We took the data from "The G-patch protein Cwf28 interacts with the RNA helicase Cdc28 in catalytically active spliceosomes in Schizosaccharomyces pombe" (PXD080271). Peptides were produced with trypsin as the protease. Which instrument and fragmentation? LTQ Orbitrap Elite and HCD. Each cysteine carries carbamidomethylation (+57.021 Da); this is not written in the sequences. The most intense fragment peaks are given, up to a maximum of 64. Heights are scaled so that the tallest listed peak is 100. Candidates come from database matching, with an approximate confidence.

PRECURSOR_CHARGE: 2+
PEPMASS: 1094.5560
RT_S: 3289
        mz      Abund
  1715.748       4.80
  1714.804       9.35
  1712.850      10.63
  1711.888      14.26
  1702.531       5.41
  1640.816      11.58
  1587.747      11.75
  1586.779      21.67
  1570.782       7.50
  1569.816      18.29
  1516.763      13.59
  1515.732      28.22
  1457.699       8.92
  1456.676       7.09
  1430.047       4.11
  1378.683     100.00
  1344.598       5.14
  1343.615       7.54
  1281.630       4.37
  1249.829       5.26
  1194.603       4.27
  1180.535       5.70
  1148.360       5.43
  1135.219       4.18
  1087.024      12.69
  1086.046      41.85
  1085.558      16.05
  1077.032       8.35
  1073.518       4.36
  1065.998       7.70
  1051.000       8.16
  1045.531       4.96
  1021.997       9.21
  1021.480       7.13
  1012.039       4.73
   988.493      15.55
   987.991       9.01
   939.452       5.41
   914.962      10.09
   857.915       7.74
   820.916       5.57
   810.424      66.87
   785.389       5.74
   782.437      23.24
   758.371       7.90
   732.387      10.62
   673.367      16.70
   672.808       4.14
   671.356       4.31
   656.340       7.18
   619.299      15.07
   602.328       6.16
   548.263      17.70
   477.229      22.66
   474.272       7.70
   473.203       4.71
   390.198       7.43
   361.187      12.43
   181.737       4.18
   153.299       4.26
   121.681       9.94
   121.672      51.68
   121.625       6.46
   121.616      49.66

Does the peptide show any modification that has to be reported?
No, there is none to report.

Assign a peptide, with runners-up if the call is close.
- VNFLQAHPSGEYLLAASNEK [99%]

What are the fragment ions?
361.19 (b3), 390.20 (y3), 474.27 (b4), 477.23 (y4), 548.26 (y5), 602.33 (b5), 619.30 (y6), 656.34 (b6-NH3), 673.37 (b6), 732.39 (y7), 758.37 (y14++), 785.39 (y15-NH3++), 810.42 (b7), 820.92 (b15++), 857.92 (y16++), 987.99 (y18++), 988.49 (y18++ isotope), 1085.56 (precursor-H2O++), 1086.05 (precursor-NH3++), 1194.60 (y11), 1281.63 (y12), 1343.62 (b12), 1378.68 (y13), 1515.73 (y14), 1569.82 (b14), 1586.78 (y15), 1640.82 (b15), 1711.89 (b16)